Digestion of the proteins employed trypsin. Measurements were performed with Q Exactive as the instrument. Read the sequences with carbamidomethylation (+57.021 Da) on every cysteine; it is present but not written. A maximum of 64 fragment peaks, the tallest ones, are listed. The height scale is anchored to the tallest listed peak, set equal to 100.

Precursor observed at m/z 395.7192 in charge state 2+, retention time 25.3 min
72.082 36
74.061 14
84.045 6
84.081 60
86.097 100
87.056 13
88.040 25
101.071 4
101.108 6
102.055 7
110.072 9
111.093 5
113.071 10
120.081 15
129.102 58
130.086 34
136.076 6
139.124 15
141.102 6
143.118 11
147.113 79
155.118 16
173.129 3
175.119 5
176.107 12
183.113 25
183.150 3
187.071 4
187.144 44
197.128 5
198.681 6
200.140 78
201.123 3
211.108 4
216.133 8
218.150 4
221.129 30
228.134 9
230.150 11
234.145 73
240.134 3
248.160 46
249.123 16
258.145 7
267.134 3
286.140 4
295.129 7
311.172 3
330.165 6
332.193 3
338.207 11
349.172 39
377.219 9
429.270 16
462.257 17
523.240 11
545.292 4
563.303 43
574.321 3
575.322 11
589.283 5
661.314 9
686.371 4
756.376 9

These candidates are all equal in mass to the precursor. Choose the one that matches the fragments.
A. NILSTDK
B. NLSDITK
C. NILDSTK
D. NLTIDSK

D, namely NLTIDSK.

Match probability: 0.99
Assignments: 147.113 (y1 +K) | 234.145 (y2 +S) | 349.172 (y3 +D) | 462.257 (y4 +I) | 563.303 (y5 +T) | 228.134 (b2 +NL) | 129.102 (y1-18) | 130.086 (y1-17) | 216.133 (y2-18) | 545.292 (y5-18) | 211.108 (b2-17) | 311.172 (b3-18) | 87.056 (a1) | 200.140 (a2) | 330.165 (int(TID)) | 74.061 (imm(T)) | 84.081 (imm(K-17)) | 86.097 (imm(L/I)) | 88.040 (imm(D)) | 101.108 (imm(K))